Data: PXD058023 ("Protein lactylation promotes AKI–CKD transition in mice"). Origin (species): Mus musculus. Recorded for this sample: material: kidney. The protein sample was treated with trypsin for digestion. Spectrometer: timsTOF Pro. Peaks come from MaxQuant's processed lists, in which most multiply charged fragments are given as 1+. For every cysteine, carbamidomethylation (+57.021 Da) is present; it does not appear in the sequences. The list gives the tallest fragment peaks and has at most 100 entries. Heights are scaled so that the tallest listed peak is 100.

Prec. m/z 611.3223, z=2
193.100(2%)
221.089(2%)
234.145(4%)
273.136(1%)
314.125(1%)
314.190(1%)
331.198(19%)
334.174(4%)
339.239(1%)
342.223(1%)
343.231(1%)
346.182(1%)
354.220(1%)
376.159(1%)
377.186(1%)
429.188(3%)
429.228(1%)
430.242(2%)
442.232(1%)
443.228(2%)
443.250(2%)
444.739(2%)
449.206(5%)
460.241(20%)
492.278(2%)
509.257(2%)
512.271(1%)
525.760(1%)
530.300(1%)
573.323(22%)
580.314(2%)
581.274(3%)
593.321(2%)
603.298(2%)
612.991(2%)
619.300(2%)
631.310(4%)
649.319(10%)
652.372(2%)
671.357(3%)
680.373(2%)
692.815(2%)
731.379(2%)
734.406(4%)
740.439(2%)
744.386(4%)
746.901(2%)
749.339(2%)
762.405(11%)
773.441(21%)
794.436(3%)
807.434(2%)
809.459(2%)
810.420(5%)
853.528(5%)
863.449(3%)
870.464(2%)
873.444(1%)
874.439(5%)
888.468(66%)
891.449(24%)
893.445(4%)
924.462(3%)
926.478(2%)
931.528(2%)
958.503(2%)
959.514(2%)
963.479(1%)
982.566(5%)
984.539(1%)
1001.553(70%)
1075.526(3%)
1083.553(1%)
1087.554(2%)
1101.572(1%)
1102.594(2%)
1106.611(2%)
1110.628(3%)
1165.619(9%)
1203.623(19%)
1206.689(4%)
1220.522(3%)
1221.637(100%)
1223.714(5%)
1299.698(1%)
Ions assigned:
y2 +SK 234.145
y3 +P 331.198
y4 +E 460.241
y5 +L 573.323
y6 +K[+72.0211] 773.441
y7 +D 888.468
y7(2+) 444.739
y8 +L 1001.553
b2 +GY 221.089
b3 +L 334.174
b4 +D 449.206
b5 +K[+72.0211] 649.319
b6 +L 762.405
b7 +E 891.449
b9 +PS 1075.526
y4-H2O 442.232
y7-H2O 870.464
y8-H2O(2+) 492.278
b5-H2O 631.310
b6-H2O 744.386
b7-H2O 873.444
a2 193.100
a6 734.406
a7 863.449
p 1221.637
internal-K[+72.0211]LE 443.250
Leading candidate: GYLDK[+72.0211]LEPSK (confidence 0.90)
Mods: lactylation on K5; Formula: C55H88N12O19; Calculated monoisotopic mass: 1220.6289 Da; Intensity explained: 73%; Cleavages seen: 8 of 9; Species: Mus musculus; Neutral mass: 1220.630 Da; Order not shown by the fragments: G1-Y2